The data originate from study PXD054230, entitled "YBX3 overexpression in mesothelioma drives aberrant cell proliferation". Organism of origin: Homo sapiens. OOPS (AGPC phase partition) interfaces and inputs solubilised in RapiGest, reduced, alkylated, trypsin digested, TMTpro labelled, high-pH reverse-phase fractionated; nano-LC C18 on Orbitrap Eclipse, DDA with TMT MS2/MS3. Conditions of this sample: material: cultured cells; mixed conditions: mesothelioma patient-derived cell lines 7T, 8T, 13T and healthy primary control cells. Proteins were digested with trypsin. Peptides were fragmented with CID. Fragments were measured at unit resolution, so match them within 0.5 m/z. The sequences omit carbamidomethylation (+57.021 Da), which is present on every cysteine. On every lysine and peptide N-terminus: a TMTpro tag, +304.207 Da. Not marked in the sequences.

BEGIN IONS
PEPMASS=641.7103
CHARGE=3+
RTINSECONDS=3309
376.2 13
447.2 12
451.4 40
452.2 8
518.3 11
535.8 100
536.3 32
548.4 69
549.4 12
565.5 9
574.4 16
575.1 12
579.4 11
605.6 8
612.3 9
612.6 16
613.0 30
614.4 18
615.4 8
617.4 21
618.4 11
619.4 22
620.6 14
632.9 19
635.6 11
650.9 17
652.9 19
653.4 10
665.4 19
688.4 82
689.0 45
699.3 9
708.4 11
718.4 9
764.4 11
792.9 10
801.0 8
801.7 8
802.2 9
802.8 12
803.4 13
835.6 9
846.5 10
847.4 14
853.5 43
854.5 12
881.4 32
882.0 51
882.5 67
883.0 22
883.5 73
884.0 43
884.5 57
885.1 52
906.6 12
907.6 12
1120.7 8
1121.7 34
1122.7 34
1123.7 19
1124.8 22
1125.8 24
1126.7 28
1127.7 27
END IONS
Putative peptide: MKSDSFAPK (98%)
Calculated monoisotopic mass: 1922.1117 Da
Share of listed intensity explained: 27%
Bond coverage: 5 of 8
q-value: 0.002
Protein's organism: Homo sapiens
Neutral mass: 1922.109 Da
Identified fragments: 535.8 is b4^2 | 688.4 is b7^2 | 548.4 is y2 | 853.5 is y5 | 451.4 is y1 | 619.4 is y3 | 652.9 is b6^2 | 549.4 is y2 13C | 854.5 is y5 13C | 579.4 is b5^2 | 452.2 is y1 13C